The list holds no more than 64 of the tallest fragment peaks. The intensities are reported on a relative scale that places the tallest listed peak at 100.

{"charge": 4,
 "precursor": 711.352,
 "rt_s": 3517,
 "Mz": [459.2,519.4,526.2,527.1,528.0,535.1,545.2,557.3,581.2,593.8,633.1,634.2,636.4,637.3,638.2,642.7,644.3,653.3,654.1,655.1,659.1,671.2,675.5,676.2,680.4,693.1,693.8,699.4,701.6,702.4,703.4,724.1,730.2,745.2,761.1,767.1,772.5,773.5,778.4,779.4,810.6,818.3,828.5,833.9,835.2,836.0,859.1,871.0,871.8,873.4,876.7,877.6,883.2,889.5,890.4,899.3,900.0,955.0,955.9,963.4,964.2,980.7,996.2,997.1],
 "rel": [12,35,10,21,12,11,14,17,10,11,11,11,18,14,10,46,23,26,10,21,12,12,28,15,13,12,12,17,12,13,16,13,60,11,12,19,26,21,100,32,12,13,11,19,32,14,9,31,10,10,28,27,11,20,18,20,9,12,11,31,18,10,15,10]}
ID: TLQALQYVQQNPDEVC[+57.0215]PAGWKPGDK 99%
Elemental formula: C125H192N34O40S
Explained peaks: y14^2+ = 778.4 | y6 = 730.2 | y17^3+ = 642.7 | y14^3+ = 519.4 | y15^2+ = 835.2 | y17^2+ = 963.4 | b5 or y5-NH3 = 527.1 | b6 = 655.1 | y16^2+ or b8-H2O = 899.3 | b7 = 818.3

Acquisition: Protein cleavage by trypsin. Method used for fragmentation: CID. MS2 resolution: low (0.5 m/z tolerance).